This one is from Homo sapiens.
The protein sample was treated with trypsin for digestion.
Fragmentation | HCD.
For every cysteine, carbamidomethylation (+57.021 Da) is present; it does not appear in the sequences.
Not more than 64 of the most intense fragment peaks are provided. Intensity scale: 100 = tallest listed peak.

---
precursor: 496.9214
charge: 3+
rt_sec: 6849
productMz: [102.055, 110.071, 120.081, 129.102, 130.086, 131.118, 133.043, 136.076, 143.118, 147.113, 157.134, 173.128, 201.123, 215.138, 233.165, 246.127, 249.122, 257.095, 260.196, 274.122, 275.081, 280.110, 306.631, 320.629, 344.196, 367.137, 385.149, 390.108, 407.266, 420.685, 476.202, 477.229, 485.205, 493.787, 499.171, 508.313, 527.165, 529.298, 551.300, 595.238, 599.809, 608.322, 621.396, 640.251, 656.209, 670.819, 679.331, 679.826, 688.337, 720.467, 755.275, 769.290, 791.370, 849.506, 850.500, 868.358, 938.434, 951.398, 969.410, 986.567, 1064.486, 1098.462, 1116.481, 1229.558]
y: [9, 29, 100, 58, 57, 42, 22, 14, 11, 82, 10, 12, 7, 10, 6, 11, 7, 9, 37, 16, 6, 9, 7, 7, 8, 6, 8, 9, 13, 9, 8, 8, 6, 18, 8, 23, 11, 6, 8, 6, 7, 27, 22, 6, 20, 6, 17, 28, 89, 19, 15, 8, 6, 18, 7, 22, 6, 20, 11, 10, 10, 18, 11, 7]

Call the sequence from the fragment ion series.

Precursor record: m/z 496.9214 | charge 3+ | neutral mass 1487.742 Da.

y ladder as read from the C-terminus, with water plus a proton (19.018) as the base:
y1 147.113: +128.095 = K
y2 260.196: +113.083 = L/I
y3 407.266: +147.070 = F
y4 508.313: +101.047 = T
y5 621.396: +113.083 = L/I
y6 720.467: +99.071 = V
y7 849.506: +129.039 = E
y8 986.567: +137.061 = H
Delta (MH+ - last y): 502.18 = a gap of unknown composition

The b series goes from the N-terminus, and its starting value is a proton (1.007):
b2 274.122: +273.115 = a gap that could be C(+57.02) + L/I, or S + W
b ion 640.251: +366.129 = a gap of unknown composition
b ion 769.290: +129.039 = E
b ion 868.358: +99.068 = V
b ion 1229.558: +361.200 = a gap of unknown composition
Subtracting water and the last b ion from MH+: 241.18 = a gap that could be K + L/I

Across the two ladders, b 274.122 to the complement of y 986.567: 229.07 = a gap that could be D + N

What the steps support is <273.115><229.07>HEVLTFLK; they leave the rest open. L stands for leucine or isoleucine, which have the same mass.

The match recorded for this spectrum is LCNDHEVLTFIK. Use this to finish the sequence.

LC[Carbamidomethyl] accounts for the 273.115 gap (calc. 273.115).
ND accounts for the 229.07 gap (calc. 229.070).
Whole peptide: calculated 1487.744 Da, measured 1487.742.

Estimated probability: 99%
Annotation: imm E = 102.055, imm H = 110.071, imm F = 120.081, y1-H2O = 129.102, y1-NH3 = 130.086, imm C(cam) = 133.043, y1 = 147.113, internal LT = 215.138, a2 = 246.127, internal TF = 249.122, y2 = 260.196, b2 = 274.122, internal CN = 275.081, b5 2+ = 320.629, internal NDH = 367.137, b6 2+ = 385.149, internal CND = 390.108, y3 = 407.266, y8 2+ = 493.787, y4 = 508.313, internal CNDH = 527.165, y9 2+ = 551.300, y10-NH3 2+ = 599.809, y10 2+ = 608.322, y5 = 621.396, b5 = 640.251, y11-H2O 2+ = 679.331, y11-NH3 2+ = 679.826, y11 2+ = 688.337, y6 = 720.467, b6 = 769.290, y7 = 849.506, b7 = 868.358, y8 = 986.567, b9-H2O = 1064.486, b10 = 1229.558